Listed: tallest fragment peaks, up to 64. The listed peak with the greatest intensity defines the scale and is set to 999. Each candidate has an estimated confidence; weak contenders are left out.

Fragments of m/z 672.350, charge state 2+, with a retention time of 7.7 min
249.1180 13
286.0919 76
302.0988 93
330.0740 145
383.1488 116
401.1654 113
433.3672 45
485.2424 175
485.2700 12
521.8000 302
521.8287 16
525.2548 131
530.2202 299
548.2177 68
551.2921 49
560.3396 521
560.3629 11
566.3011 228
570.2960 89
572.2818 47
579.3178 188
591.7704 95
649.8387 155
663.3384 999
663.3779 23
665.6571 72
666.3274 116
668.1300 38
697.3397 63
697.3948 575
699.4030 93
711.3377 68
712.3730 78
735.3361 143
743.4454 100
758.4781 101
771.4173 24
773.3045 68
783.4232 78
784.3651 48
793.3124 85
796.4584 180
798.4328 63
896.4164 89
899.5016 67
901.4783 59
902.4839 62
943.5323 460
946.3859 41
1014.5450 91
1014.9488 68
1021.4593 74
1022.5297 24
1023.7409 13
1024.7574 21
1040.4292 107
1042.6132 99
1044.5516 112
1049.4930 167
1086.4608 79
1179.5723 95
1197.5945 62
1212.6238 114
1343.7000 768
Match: E[Carbamidomethyl]DVFVHQTAIK, moderate; or [Carbamidomethyl]-EDVFVHQTAIK, very weak
Neutral mass: 1342.685 Da
Identified fragments, assuming the first: 302.10 [b2] | 383.15 [b3-H2O] | 401.17 [b3] | 521.80 [y9^2] | 530.22 [b4-H2O] | 560.34 [y5] | 579.32 [y10^2] | 663.34 [p-H2O^2] | 697.39 [y6] | 784.37 [b6] | 796.46 [y7] | 943.53 [y8] | 1042.61 [y9] | 1179.57 [b10-H2O] | 1197.59 [b10] | 1343.70 [p]

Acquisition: The sample comes from Mus musculus. Conditions of this sample: method: nanoLC-MS/MS, timsTOF Pro. Peptides were produced with trypsin as the protease.